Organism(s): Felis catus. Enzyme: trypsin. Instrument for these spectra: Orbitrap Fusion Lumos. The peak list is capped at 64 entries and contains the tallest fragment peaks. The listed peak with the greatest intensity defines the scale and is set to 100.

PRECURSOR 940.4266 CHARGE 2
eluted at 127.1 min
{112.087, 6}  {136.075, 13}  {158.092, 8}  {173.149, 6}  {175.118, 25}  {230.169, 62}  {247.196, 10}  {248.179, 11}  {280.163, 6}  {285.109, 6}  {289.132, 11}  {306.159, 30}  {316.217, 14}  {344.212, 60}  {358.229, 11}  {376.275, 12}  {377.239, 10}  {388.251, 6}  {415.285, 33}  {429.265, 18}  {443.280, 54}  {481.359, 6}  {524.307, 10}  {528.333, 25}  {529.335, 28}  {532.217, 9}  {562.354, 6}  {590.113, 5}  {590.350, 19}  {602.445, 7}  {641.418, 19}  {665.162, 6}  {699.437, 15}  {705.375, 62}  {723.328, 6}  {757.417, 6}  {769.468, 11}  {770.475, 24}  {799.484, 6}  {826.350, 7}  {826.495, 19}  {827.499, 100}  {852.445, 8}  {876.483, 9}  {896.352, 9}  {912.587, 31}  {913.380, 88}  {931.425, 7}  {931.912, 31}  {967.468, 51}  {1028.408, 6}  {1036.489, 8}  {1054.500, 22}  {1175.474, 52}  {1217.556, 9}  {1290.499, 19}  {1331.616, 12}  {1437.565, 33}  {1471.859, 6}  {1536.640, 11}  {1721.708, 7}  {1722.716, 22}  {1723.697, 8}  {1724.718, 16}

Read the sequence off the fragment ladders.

Precursor m/z 940.4266, charge 2+, neutral mass 1878.839 Da.

y ions in order from the C-terminus, measured from water plus a proton (19.018):
y1 175.118: +156.100 = R
y2 306.159: +131.041 = M
y(n) 826.350: +520.191 = a gap that this step does not resolve
y(n) 913.380: +87.030 = S
y(n) 1028.408: +115.028 = D
y(n) 1175.474: +147.066 = F
y(n) 1290.499: +115.025 = D
y(n) 1437.565: +147.066 = F
y(n) 1536.640: +99.075 = V
Final y -> MH+: 343.21 = N with the terminal +229.16

From the N-terminus, the b series, with one proton (1.007) as its origin:
b1 344.212: +343.205 = N with the terminal +229.16
b2 443.280: +99.068 = V
b3 590.350: +147.070 = F
b4 705.375: +115.025 = D
b5 852.445: +147.070 = F
b6 967.468: +115.023 = D
b7 1054.500: +87.032 = S
b8 1217.556: +163.056 = Y
b9 1331.616: +114.060 = N

Across the two ladders, b 1331.616 to the complement of y 306.159: 243.08 = a gap, perhaps D + Q, or E + N

Partial sequence: (+229.16)-NVFDFDSYN(243.08 Da)MR.

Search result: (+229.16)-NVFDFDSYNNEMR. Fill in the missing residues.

- NE: calculated 243.086, observed 243.08
Peptide mass: 1878.841 Da (calculated).

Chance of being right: 0.99
Identified fragments: 175.12 y1 | 306.16 y2 | 826.35 y6 | 913.38 y7 | 1028.41 y8 | 1175.47 y9 | 1290.50 y10 | 1437.57 y11 | 1536.64 y12 | 344.21 b1 | 443.28 b2 | 590.35 b3 | 705.38 b4 | 852.45 b5 | 967.47 b6 | 1054.50 b7 | 1217.56 b8 | 1331.62 b9 | 158.09 y1-NH3 | 289.13 y2-NH3 | 532.22 y4-NH3 | 896.35 y7-NH3 | 1036.49 b7-H2O | 316.22 a1 | 415.29 a2 | 562.35 a3 | 931.43 p-H2O^2+ | 931.91 p-NH3^2+ | 112.09 imm R-NH3 | 136.08 imm Y | 230.17 whole tag